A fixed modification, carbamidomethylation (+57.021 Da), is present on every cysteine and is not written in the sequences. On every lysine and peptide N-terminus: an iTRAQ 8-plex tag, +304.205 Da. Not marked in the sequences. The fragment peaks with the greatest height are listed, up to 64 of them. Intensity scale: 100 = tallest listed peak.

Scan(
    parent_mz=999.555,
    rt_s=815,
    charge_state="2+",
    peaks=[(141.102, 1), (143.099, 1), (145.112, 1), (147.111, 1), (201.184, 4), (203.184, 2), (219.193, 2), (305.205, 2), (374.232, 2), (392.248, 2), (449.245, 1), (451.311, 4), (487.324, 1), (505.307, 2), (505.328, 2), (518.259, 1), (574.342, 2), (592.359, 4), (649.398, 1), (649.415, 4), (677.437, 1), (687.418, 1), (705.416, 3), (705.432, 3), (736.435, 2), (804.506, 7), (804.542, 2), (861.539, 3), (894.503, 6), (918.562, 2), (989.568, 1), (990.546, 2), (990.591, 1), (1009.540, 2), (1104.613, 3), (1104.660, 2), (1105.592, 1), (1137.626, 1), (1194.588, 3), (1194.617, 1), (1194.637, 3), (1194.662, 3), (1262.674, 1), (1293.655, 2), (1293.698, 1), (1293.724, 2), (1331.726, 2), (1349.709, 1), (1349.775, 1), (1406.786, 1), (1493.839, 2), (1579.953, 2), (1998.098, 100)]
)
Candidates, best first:
  SISIVGGADGTSPTK | 0.99
Mods: only the fixed ones
Formula: C72[13C]14H148N22[15N]2O29
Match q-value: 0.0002
Precursor neutral mass: 1997.095 Da
Stretches of unproven order: G10-T11, P13-T14
Peak assignments:
m/z 451.311: y1
m/z 649.415: y3
m/z 736.435: y4
m/z 894.503: y6
m/z 1009.540: y7
m/z 1137.626: y9
m/z 1194.617: y10
m/z 1293.698: y11
m/z 1406.786: y12
m/z 1493.839: y13
m/z 392.248: b1
m/z 505.328: b2
m/z 592.359: b3
m/z 705.432: b4
m/z 804.506: b5
m/z 861.539: b6
m/z 918.562: b7
m/z 989.568: b8
m/z 1104.613: b9
m/z 1262.674: b11
m/z 1349.709: b12
m/z 487.324: b2-18
m/z 574.342: b3-18
m/z 687.418: b4-18
m/z 1331.726: b12-18
m/z 677.437: a4
m/z 990.546: precursor-18^2
m/z 1998.098: precursor
m/z 305.205: cleaved tag

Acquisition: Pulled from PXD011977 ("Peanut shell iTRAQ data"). Sample species: Arachis hypogaea. Sample details: run type: fraction series; material: shell; extract: high-pH reversed-phase peptide fraction; itraq channels: mixed treatment conditions. Peptides were generated by digestion with trypsin. The peptides were measured on TripleTOF 5600.